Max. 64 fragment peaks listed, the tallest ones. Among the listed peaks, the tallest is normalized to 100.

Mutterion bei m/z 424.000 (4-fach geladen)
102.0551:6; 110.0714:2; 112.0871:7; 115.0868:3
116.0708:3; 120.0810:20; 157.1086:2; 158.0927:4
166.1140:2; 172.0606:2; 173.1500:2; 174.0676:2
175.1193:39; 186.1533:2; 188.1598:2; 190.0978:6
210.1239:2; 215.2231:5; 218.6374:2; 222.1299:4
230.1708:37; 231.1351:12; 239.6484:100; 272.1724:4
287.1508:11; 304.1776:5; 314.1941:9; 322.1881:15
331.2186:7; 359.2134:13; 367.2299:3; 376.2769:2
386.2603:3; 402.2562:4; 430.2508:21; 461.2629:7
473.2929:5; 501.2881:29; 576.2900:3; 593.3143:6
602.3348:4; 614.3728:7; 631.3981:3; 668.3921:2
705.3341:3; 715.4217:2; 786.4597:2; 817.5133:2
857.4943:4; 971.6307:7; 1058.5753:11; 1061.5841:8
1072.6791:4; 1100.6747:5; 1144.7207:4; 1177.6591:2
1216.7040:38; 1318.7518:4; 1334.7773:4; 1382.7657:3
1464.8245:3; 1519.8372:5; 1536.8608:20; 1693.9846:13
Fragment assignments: E immonium (102.06); R-17 immonium (112.09); F immonium (120.08); y1-18 (157.11); y1-17 (158.09); y2(2+) (166.11); y1 (175.12); cleaved tag (230.17); y3-17(2+) (231.14); y3(2+) (239.65); int FR (304.18); y2-17 (314.19); y2 (331.22); b1 (359.21); a2 (402.26); b2 (430.25); y3-17 (461.26); a3 (473.29); b3 (501.29); y4-17 (576.29); y4 (593.31); int K[TMT6plex]ED (602.33); b4 (614.37); y5-17 (705.33); int LK[TMT6plex]ED (715.42); b5 (971.63); a6 (1072.68); b6 (1100.67); y9 (1334.78)
Candidate peptides:
#1 [TMT6plex]-EAALK[TMT6plex]EDFRR | 99%
Bonds covered: 9 of 9
Protein's organism: Homo sapiens
Observed mass: 1691.971 Da

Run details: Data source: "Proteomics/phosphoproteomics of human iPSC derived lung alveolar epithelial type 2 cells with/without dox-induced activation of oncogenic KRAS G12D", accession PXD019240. The analysed material came from Homo sapiens. Sample details: strain: iPSC line with NKX2-1 GFP and SFTPC tdTomato reporters; material: iPSC-derived alveolar epithelial type 2 cells; genotype: doxycycline-inducible KRAS G12D in AAVS1; extract: whole proteome; tmt mix: doxycycline vs vehicle. The proteins were cleaved with trypsin. Instrument: Q Exactive HF-X. Processing: isotope clusters collapsed and converted to charge 1; other peaks left as measured.